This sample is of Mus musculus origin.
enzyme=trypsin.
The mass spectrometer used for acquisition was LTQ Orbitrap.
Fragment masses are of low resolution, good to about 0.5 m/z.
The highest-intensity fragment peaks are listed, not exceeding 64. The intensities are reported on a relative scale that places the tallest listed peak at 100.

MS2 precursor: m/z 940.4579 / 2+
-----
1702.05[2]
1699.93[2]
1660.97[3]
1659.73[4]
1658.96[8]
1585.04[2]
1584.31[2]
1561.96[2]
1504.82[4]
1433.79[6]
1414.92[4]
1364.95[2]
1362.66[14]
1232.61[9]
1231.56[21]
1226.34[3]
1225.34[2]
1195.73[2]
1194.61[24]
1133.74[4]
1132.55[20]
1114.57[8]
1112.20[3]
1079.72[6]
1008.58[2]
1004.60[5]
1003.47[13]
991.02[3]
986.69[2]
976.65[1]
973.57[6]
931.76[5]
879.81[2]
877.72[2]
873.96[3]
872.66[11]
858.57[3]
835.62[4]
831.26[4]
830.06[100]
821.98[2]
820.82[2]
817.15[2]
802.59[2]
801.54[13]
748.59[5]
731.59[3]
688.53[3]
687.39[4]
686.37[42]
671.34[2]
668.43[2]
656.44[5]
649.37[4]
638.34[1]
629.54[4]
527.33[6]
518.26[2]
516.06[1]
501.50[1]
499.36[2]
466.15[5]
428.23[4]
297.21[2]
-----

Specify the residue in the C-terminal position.
Arginine, symbol R.

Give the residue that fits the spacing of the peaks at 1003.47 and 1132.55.
The residue mass of glutamate (E) is 129.04, which matches the gap of 129.08.

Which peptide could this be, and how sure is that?
1. SK(+6)PGAAMVEMADGYAVDR(+6) [near certain, 99%]

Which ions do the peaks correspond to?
[(466.15, "y(4)"), (629.54, "y(5)"), (649.37, "b(7)"), (686.37, "y(6)"), (687.39, "y(6) 13C"), (731.59, "b(8)-NH3"), (748.59, "b(8)"), (801.54, "y(7)"), (802.59, "y(7) 13C"), (830.06, "y(16)^2"), (872.66, "y(8)"), (1003.47, "y(9)"), (1004.60, "y(9) 13C"), (1008.58, "b(10)"), (1079.72, "b(11)"), (1114.57, "y(10)-H2O"), (1132.55, "y(10)"), (1133.74, "y(10) 13C"), (1194.61, "b(12)"), (1195.73, "b(12) 13C"), (1231.56, "y(11)"), (1232.61, "y(11) 13C"), (1362.66, "y(12)"), (1414.92, "b(14)"), (1433.79, "y(13)"), (1504.82, "y(14)"), (1658.96, "y(16)"), (1699.93, "b(17)")]

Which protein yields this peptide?
Heterogeneous nuclear ribonucleoprotein L (Hnrnpl, Q8R081), residues 414 to 431.

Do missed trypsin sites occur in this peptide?
Zero.

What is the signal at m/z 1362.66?
m/z 1362.66, ion y(12), the last 12 residues (MVEMADGYAVDR), charge 1+.

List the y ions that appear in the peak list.
y4, y5, y6, y7, y8, y9, y10, y11, y12, y13, y14 and y16.